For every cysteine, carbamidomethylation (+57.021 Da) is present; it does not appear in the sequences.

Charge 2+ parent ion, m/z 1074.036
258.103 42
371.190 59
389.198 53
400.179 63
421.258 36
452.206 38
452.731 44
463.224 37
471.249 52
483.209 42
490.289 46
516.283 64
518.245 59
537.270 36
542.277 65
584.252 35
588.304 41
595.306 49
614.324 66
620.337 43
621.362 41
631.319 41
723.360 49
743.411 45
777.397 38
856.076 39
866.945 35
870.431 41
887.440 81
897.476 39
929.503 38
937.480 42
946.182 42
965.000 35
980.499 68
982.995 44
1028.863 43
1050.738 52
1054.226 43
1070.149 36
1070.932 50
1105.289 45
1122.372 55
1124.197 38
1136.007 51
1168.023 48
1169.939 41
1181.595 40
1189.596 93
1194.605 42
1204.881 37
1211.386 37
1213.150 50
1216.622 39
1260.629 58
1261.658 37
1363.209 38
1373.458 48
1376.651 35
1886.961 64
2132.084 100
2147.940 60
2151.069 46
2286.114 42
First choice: ESTVTLQQAEYEFLSFVR (90%)
Modifications: none
Molecular formula: C97H147N23O32
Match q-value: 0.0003
From protein: Oligoribonuclease, mitochondrial (Rexo2, Q9D8S4)
Protein positions: 112-129
Protein's organism: Mus musculus
Precursor neutral mass: 2146.057 Da
What each peak is:
421.26 y3
518.25 b5
595.31 y9(2+)
621.36 y5
631.32 b6
870.43 b8-17
887.44 b8
897.48 y7
1189.60 y9
1260.63 y10

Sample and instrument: Organism of origin: Mus musculus. Experimental condition: material: sperm from caudal epididymis; time: 8 weeks old; multiplexed genotypes: Tmem232 knockout and wild type. Enzyme used for proteolysis: trypsin. The measurements were made on timsTOF Pro. Processing: isotope clusters collapsed and converted to charge 1; other peaks left as measured.